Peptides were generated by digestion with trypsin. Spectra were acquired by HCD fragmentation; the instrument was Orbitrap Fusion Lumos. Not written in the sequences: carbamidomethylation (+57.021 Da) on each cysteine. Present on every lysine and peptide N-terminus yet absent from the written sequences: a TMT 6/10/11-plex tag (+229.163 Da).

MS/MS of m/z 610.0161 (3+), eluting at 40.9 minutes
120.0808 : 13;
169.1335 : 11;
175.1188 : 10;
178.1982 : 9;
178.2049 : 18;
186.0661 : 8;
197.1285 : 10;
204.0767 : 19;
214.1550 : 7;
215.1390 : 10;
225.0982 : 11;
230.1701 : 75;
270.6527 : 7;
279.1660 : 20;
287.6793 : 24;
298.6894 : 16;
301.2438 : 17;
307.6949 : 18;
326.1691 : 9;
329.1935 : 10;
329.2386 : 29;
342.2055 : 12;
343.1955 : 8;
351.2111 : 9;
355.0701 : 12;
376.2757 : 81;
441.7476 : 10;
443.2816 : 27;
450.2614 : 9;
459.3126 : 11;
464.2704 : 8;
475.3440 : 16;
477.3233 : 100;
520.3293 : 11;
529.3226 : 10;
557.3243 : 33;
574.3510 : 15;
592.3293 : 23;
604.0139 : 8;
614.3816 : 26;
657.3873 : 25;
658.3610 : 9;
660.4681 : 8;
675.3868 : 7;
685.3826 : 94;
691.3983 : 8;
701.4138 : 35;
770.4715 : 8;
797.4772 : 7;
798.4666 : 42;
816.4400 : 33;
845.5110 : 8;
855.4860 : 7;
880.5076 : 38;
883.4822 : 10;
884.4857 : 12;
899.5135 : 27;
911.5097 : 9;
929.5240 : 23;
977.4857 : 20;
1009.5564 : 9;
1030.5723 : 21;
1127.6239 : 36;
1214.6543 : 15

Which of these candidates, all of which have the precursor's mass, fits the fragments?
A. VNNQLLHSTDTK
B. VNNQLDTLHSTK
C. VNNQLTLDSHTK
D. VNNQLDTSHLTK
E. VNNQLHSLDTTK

Option C. How many b and y ions match? 8 for A, 11 for B, 17 for C, 8 for D and 8 for E.

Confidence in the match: 99%
Peak identities: internal-LT-H2O at 197.1285, internal-LT at 215.1390, internal-SH at 225.0982, cleaved tag at 230.1701, y3-H2O²⁺ at 298.6894, a1 at 301.2438, y3²⁺ at 307.6949, b1 at 329.2386, y4-H2O²⁺ at 342.2055, internal-QLT at 343.1955, y4²⁺ at 351.2111, y1 at 376.2757, b2 at 443.2816, y2-H2O at 459.3126, y2 at 477.3233, b3 at 557.3243, parent-H2O³⁺ at 604.0139, y3 at 614.3816, a4 at 657.3873, b4 at 685.3826, y4 at 701.4138, a5 at 770.4715, b5 at 798.4666, y5 at 816.4400, b6 at 899.5135, y6-H2O at 911.5097, y6 at 929.5240, y7 at 1030.5723, b8 at 1127.6239, b9 at 1214.6543